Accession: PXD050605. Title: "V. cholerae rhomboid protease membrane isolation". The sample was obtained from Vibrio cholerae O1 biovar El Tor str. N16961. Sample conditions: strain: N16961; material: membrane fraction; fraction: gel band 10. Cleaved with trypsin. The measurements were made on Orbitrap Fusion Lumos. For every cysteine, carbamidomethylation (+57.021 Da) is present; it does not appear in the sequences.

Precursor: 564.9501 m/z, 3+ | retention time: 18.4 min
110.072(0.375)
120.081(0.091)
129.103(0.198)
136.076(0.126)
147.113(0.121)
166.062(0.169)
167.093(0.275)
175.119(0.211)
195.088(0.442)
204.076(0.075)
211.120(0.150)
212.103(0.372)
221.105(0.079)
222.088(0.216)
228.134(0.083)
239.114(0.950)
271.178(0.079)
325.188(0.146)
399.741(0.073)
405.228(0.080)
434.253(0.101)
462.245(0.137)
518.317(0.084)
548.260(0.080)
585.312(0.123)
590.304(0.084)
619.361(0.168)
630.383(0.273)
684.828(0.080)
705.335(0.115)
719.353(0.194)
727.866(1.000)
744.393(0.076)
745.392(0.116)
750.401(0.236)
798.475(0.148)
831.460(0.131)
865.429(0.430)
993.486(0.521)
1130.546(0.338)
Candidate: THPNIHQDMTLMVR
Match confidence: 99%
Elemental formula: C71H117N23O21S2; Monoisotopic mass: 1691.8236 Da; Error: +2.9 ppm; Cleavages seen: 9 of 13; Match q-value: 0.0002; Protein's organism: Vibrio cholerae; Observed mass: 1691.828 Da; Order not fixed by the main ion series: T1-H2, P3-I5, M12-V13
Fragment matches: 110.072: imm H | 175.119: y1 | 211.120: a2 | 212.103: internal PN | 221.105: b2-H2O | 228.134: internal NI | 239.114: b2 | 325.188: internal PNI | 405.228: y3 | 462.245: internal HPNI | 518.317: y4 | 590.304: internal PNIHQ | 619.361: y5 | 705.335: internal PNIHQD | 719.353: y12-NH3++ | 727.866: y12++ | 750.401: y6 | 865.429: y7 | 993.486: y8 | 1130.546: y9